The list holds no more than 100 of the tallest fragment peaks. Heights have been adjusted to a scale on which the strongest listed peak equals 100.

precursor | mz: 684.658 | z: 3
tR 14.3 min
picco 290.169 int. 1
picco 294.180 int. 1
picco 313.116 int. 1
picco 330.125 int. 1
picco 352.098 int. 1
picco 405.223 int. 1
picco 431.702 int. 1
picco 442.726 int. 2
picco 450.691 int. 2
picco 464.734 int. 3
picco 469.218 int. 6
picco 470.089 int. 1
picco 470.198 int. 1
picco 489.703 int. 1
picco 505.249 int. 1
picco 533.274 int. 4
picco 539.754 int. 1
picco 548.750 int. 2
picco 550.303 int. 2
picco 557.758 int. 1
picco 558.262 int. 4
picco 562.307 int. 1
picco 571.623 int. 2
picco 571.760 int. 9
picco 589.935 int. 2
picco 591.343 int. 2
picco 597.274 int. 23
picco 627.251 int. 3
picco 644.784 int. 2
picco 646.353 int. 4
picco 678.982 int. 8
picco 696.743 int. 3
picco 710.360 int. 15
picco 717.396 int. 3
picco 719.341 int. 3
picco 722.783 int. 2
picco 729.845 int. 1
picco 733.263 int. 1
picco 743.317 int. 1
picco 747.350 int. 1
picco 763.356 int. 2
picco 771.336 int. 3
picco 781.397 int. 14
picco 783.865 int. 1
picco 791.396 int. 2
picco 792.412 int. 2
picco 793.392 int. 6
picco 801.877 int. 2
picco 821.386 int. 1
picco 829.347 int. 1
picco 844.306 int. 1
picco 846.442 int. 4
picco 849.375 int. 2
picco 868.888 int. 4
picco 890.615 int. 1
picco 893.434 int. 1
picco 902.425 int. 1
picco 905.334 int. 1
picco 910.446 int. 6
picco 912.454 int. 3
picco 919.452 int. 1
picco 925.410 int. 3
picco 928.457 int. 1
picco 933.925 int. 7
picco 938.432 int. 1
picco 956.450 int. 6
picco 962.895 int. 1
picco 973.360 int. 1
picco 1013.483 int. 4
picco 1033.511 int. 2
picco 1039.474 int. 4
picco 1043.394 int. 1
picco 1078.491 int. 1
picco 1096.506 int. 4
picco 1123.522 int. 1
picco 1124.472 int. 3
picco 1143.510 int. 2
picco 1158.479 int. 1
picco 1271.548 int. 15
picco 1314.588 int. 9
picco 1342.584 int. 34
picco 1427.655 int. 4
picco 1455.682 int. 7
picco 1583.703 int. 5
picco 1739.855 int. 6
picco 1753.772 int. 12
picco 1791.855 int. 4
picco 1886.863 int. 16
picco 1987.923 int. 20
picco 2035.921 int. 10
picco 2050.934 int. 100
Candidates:
1. GKIGGHGGEYGEEALQRM[Oxidation]F | 0.99
Monoisotopic mass: 2050.9531 Da; Explained intensity: 56%; Cleavages seen: 13 of 18; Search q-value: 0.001; Measured neutral mass: 2050.952 Da
What each peak is: 313.116 (y2) | 469.218 (y3) | 597.274 (y4) | 710.360 (y5) | 781.397 (y6) | 910.446 (y7) | 1039.474 (y8) | 1096.506 (y9) | 548.750 (y9^2+) | 1753.772 (y16) | 933.925 (y17^2+) | 550.303 (b6) | 793.392 (b9) | 956.450 (b10) | 1013.483 (b11) | 571.760 (b12^2+) | 1271.548 (b13) | 1342.584 (b14) | 1455.682 (b15) | 1583.703 (b16) | 1739.855 (b17) | 1886.863 (b18) | 405.223 (y3-64) | 717.396 (y6-64) | 846.442 (y7-64) | 893.434 (y7-17) | 1078.491 (y9-18) | 539.754 (y9-18^2+) | 1427.655 (y12-18) | 743.317 (y13-17^2+) | 868.888 (y16-17^2+) | 925.410 (y17-17^2+) | 533.274 (b6-17) | 646.353 (b8-18) | 938.432 (b10-18) | 1124.472 (b12-18) | 719.341 (b15-18^2+) | 783.865 (b16-17^2+) | 928.457 (a10) | 1314.588 (a14) | 678.982 (prec-17^3+) | 330.125 (internal EEA)

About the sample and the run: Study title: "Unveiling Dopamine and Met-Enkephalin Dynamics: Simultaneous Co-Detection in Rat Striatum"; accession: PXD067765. Origin (species): Rattus norvegicus. The sample: material: striatal slice releasate; extract: C18 microbead capture. The peptides were not produced by a protease digestion step. Measured on timsTOF Pro 2.